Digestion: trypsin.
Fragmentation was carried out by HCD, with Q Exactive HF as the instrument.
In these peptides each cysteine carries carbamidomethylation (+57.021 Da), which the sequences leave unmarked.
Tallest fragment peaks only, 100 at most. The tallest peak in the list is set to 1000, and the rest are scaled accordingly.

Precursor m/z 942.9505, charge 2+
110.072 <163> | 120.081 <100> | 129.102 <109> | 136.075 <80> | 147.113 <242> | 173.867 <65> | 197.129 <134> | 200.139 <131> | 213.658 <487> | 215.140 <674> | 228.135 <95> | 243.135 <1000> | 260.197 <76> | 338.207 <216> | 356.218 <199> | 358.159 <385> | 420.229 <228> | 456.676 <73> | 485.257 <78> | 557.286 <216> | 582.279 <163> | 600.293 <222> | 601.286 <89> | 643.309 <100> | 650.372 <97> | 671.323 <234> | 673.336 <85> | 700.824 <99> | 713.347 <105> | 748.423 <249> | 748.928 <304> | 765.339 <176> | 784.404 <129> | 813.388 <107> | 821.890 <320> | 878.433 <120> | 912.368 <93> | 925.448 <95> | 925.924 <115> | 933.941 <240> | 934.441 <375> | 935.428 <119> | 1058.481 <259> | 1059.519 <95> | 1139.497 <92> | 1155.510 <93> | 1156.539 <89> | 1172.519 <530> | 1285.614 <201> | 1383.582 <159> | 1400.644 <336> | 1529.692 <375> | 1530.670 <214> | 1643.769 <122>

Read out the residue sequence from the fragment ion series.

Precursor neutral mass is 1883.886 Da (m/z 942.9505, charge state 2+).

With water plus a proton (19.018) as the starting point, the y ladder from the C-terminus reads:
y1 147.113: +128.095 = K
y2 260.197: +113.084 = L/I
y3 420.229: +160.032 = C(+57.02)
y4 557.286: +137.057 = H
y5 671.323: +114.037 = N
y6 784.404: +113.081 = L/I
y8 1058.481: +274.077 = perhaps C(+57.02) + N (order unknown)
y9 1172.519: +114.038 = N
y10 1285.614: +113.095 = L/I
y11 1400.644: +115.030 = D
y12 1529.692: +129.048 = E
End of the y ladder to MH+: 355.20 = a gap, left open

b series, read from the N-terminus, beginning at a proton (1.007):
b2 243.135: +242.128 = perhaps E + L/I, or K + N (order unknown)
b3 356.218: +113.083 = L/I
b4 485.257: +129.039 = E
b5 600.293: +115.036 = D

Putting the steps together: [242.128]LEDLN[274.077]LNHCLK. This is not a full sequence. Leu and Ile weigh the same, so both are written L.

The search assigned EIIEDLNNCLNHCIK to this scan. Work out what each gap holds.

EI weighs 242.127, for the gap of 242.128.
NC[+57.0215] weighs 274.074, for the gap of 274.077.
The peptide's calculated mass is 1883.887 Da.

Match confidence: 99%
Annotation:
147.113,y1
260.197,y2
420.229,y3
557.286,y4
671.323,y5
784.404,y6
1058.481,y8
1172.519,y9
1285.614,y10
643.309,y10(2+)
1400.644,y11
700.824,y11(2+)
1529.692,y12
765.339,y12(2+)
821.890,y13(2+)
878.433,y14(2+)
243.135,b2
356.218,b3
485.257,b4
600.293,b5
129.102,y1-H2O
1155.510,y9-NH3
813.388,y13-NH3(2+)
338.207,b3-H2O
582.279,b5-H2O
215.140,a2
933.941,prec-H2O(2+)
934.441,prec-NH3(2+)
200.139,internal LN-CO
228.135,internal LN
358.159,internal IED
110.072,imm. H